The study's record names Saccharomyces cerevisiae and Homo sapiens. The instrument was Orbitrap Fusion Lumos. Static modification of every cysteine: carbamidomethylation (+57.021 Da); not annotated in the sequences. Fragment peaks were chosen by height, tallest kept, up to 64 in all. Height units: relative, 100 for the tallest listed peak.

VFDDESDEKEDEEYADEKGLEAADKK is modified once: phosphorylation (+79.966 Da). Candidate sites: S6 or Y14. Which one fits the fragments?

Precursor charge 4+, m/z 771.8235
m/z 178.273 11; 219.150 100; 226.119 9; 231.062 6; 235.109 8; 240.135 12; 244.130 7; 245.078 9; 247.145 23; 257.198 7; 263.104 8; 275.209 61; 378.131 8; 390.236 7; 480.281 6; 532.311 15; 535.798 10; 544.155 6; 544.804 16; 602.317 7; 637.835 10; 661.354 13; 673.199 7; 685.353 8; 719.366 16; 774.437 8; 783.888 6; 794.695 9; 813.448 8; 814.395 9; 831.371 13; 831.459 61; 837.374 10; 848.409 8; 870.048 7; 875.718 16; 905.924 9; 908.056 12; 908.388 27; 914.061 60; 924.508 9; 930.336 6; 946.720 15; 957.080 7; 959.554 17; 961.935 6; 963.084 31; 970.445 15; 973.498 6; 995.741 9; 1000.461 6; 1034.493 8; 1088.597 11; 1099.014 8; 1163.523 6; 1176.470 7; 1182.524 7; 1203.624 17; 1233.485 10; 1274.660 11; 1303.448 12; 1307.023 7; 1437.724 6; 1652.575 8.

With the modification on S6 there is a fit to y13++ at 719.366, y16++ at 905.924 and y17++ at 970.445; with it on Y14 there is not. The modified site is S6, giving VFDDES(ph)DEKEDEEYADEKGLEAADKK.

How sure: secure
Peak annotations:
y2	275.209
y3	390.236
y5	532.311
y6	661.354
y7	774.437
y8	831.459
y9	959.554
y9++	480.281
y10	1088.597
y10++	544.804
y11	1203.624
y11++	602.317
y12	1274.660
y12++	637.835
y13	1437.724
y13++	719.366
y14++	783.888
y15++	848.409
y16++	905.924
y17++	970.445
y18++	1034.493
y19++	1099.014
y24+++	946.720
y25+++	995.741
b2	247.145
y2-H2O	257.198
y8-H2O	813.448
y10-H2O++	535.798
y17-NH3++	961.935
b10-H3PO4	1176.470
a2	219.150
internal DD	231.062
internal YA	235.109
internal DK	244.130
internal DE	245.078
internal FD	263.104
internal FDD	378.131